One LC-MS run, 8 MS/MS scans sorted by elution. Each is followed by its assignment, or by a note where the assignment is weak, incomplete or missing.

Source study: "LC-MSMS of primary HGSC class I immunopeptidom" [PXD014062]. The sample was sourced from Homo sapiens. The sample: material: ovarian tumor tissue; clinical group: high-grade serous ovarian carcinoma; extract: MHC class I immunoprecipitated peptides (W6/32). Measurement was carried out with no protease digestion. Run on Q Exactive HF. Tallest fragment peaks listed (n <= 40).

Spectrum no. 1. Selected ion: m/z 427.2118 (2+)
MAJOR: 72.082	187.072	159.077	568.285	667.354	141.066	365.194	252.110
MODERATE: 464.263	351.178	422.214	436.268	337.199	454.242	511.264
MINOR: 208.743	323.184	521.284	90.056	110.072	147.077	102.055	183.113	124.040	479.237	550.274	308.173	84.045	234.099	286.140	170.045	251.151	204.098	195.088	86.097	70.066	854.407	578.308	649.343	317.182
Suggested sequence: GEVGGHLGGA
Reliability: 99%
Mods: none
Formula: C35H56N12O13
Intensity explained: 77%
Organism: Homo sapiens
Observed mass: 852.409 Da
Matched peaks: 72.082: V immonium | 84.045: E-H2O immonium | 86.097: L/I immonium | 90.056: y1 | 102.055: E immonium | 110.072: H immonium | 147.077: y2 | 159.077: a2 | 187.072: b2 | 195.088: internal GH | 204.098: y3 | 251.151: internal HL | 252.110: internal GGH | 286.140: b3 | 308.173: internal GHL | 317.182: y4 | 351.178: internal VGGH | 365.194: internal GGHL | 454.242: y5 | 511.264: y6 | 568.285: y7 | 667.354: y8

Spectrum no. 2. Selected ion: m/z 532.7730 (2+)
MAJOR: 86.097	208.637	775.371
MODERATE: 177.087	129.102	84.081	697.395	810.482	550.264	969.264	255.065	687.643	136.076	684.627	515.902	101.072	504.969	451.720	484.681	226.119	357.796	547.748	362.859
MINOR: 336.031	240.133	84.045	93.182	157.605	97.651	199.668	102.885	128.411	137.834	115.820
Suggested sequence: not identified
Observed mass: 1063.531 Da

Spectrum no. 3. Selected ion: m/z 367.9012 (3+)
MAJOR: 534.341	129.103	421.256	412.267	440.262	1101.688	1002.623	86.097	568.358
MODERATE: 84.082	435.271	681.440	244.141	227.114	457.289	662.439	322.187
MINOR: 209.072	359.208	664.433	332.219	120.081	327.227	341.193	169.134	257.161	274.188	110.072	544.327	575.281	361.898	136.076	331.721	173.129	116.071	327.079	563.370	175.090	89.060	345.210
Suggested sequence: SRPVKLFRV
Reliability: 99%
Mods: none
Formula: C51H88N16O11
Intensity explained: 68%
Organism: Homo sapiens
Observed mass: 1100.682 Da
Matched peaks: 84.082: K-NH3 immonium | 86.097: L/I immonium | 120.081: F immonium | 227.114: b2-NH3 | 244.141: b2 | 257.161: y2-NH3 | 274.188: y2 | 331.721: y5++ | 332.219: b6-H2O++ | 341.193: b3 | 361.898: parent-H2O+++ | 412.267: a4 | 421.256: y3 | 440.262: b4 | 534.341: y4 | 568.358: b5 | 662.439: y5 | 681.440: b6 | 1101.688: parent

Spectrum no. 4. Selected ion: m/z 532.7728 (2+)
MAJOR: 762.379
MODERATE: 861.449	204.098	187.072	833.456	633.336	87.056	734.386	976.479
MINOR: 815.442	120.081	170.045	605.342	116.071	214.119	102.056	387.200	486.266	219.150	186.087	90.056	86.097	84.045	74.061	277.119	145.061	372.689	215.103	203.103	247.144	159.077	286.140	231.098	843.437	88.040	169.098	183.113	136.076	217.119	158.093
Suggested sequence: TERVFEVNA
Reliability: 99%
Mods: none
Formula: C46H73N13O16
Intensity explained: 85%
Organism: Homo sapiens
Observed mass: 1063.531 Da
Matched peaks: 74.061: a1 | 84.045: E-H2O immonium | 87.056: N immonium | 90.056: y1 | 102.056: E immonium | 120.081: F immonium | 186.087: y2-H2O | 187.072: y2-NH3 | 203.103: a2 | 204.098: y2 | 214.119: internal VN | 219.150: internal VF-CO | 231.098: b2 | 247.144: internal VF | 277.119: internal FE | 286.140: y3-NH3 | 372.689: b6-H2O++ | 387.200: b3 | 486.266: b4 | 605.342: a5 | 633.336: b5 | 734.386: a6 | 762.379: b6 | 833.456: a7 | 843.437: b7-H2O | 861.449: b7

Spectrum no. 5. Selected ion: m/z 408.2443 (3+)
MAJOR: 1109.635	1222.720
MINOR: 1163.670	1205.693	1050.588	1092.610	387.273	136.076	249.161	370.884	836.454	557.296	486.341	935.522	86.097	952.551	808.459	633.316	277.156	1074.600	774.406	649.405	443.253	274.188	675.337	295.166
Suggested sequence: RRFNYVVRL
Reliability: 90%
Mods: none
Formula: C56H91N19O12
Intensity explained: 43%
Organism: Homo sapiens
Observed mass: 1221.711 Da
Matched peaks: 86.097: L/I immonium | 136.076: Y immonium | 387.273: y3 | 443.253: b3-NH3 | 486.341: y4 | 557.296: b4-NH3 | 649.405: y5 | 808.459: a6 | 836.454: b6 | 935.522: b7 | 1074.600: b8-NH3 | 1222.720: parent

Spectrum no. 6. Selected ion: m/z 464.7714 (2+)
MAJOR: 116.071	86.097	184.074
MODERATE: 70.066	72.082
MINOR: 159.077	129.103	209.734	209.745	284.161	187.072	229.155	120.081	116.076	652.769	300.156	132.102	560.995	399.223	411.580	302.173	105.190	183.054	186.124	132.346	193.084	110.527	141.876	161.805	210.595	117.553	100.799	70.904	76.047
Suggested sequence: GEIVSTLLP
Reliability: 70%
Observed mass: 927.528 Da
Matched peaks: 70.066: P immonium | 72.082: V immonium | 86.097: L/I immonium | 116.071: y1 | 159.077: a2 | 187.072: b2 | 229.155: y2 | 284.161: internal STL-H2O | 300.156: b3 | 302.173: internal STL | 399.223: b4

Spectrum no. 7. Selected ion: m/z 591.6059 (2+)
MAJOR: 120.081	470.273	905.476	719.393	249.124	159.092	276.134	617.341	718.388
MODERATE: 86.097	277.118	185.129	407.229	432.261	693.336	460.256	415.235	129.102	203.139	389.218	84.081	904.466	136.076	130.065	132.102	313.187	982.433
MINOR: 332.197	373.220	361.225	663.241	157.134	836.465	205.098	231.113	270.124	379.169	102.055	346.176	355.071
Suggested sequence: not identified
Observed mass: 1181.197 Da
Some peaks fit a peptide that may have been co-isolated: FEWTFPTRP [z=2] - 277.118: b2 | 373.220: y3 | 470.273: y4 | 617.341: y5 | 718.388: y6 | 904.466: y7

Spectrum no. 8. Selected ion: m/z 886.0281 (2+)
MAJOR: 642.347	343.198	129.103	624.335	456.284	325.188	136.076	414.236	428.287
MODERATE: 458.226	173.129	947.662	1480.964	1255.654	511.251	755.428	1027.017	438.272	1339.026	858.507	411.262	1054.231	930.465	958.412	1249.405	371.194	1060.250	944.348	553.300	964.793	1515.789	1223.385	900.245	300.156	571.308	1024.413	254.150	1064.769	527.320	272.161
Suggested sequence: not identified
Observed mass: 1770.042 Da